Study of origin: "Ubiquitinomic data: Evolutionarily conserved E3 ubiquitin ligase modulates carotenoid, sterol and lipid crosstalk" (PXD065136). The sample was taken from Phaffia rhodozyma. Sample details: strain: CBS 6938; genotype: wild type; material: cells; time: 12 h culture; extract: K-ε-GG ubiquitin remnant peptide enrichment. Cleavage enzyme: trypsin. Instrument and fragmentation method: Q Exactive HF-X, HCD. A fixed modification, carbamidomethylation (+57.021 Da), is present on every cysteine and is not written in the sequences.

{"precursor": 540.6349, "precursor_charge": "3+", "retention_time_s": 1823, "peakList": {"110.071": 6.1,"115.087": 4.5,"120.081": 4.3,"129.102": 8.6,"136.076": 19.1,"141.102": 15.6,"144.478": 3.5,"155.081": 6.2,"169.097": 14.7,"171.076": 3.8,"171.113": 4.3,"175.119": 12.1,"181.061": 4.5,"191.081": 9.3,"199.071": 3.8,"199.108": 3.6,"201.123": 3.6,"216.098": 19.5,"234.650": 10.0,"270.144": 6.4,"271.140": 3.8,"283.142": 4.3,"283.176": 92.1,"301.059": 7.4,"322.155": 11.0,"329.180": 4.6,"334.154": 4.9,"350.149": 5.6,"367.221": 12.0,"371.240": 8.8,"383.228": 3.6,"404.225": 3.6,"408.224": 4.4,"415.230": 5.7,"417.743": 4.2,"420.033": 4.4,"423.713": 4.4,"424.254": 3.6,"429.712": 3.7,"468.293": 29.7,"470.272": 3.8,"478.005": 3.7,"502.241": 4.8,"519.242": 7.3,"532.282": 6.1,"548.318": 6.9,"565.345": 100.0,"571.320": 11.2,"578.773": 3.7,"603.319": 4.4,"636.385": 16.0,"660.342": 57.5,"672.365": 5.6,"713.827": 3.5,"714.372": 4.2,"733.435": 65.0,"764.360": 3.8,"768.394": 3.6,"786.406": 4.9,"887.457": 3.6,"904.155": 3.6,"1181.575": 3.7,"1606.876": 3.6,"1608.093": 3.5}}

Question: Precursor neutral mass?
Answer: 1618.883 Da, found by subtracting 1.00728 from the m/z and multiplying the difference by 3.

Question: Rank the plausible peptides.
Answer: SQTK[GG]AGVTPAPPPVR
How sure: 99%

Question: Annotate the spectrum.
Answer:
141.10,int. PA-CO
169.10,int. PA
171.11,int. TP-CO
175.12,y1
199.07,b2-NH3
199.11,int. TP
201.12,int. VT
216.10,b2
234.65,y4^2+
270.14,int. TPA
271.14,b4-H2O^2+
283.18,y5^2+
329.18,int. AGVT
367.22,y7^2+
371.24,y3
415.23,int. TK[GG]A
417.74,y8^2+
468.29,y4
470.27,int. K[GG]AGV
548.32,y5-NH3
565.35,y5
636.39,y6
733.44,y7
768.39,b7-H2O
786.41,b7
887.46,b8

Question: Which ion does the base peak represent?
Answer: The m/z 565.345 peak is y5, meaning the last 5 residues (PPPVR), charge 1+.